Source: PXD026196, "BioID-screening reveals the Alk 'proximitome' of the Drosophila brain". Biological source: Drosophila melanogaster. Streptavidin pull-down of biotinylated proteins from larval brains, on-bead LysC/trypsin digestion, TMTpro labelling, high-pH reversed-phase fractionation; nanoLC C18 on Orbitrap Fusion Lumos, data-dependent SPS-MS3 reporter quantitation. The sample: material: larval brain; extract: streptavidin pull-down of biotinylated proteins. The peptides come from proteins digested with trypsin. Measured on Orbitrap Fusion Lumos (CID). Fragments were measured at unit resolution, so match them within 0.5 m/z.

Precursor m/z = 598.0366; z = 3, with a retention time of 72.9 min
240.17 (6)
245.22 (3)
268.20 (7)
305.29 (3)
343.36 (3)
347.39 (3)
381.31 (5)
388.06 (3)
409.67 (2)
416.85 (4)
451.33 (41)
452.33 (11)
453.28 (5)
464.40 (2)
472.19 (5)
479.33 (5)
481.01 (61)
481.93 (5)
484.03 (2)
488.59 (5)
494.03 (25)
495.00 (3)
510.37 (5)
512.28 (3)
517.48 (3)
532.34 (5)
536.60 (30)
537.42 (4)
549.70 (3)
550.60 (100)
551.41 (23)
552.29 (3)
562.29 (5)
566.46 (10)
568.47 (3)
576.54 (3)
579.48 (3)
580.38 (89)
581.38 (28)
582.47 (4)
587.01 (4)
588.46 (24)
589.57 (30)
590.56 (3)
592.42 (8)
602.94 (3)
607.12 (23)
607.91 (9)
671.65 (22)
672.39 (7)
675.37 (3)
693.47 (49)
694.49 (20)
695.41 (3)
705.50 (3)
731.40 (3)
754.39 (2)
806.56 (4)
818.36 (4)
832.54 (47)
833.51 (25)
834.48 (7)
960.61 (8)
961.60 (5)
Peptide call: [TMTpro]-IVAPM[Oxidation]PGILEK[TMTpro] (99%)
PTMs: a TMTpro tag on the N-terminus, oxidation on M5 and a TMTpro tag on K11
Calculated monoisotopic mass: 1791.0825 Da
Precursor error: +3.0 ppm
Share of listed intensity explained: 71%
Backbone bonds with an ion: 7 of 10
Protein: GM14617p (Mccc1, Q9V9T5)
Position in protein: 626-636
Precursor neutral mass: 1791.088 Da
Stretches of unproven order: I1-V2, P4-M5, P6-G7
Fragment annotation:
416.85	b5 2+
451.33	y1
452.33	y1 isotope
481.01	y6 2+
494.03	b7 2+
517.48	b2
550.60	b8 2+
580.38	y2
581.38	y2 isotope
588.46	b3
592.42	parent-H2O 3+
602.94	y8 2+
607.12	b9 2+
671.65	b10 2+
693.47	y3
694.49	y3 isotope
806.56	y4
832.54	b5
833.51	b5 isotope
960.61	y6
961.60	y6 isotope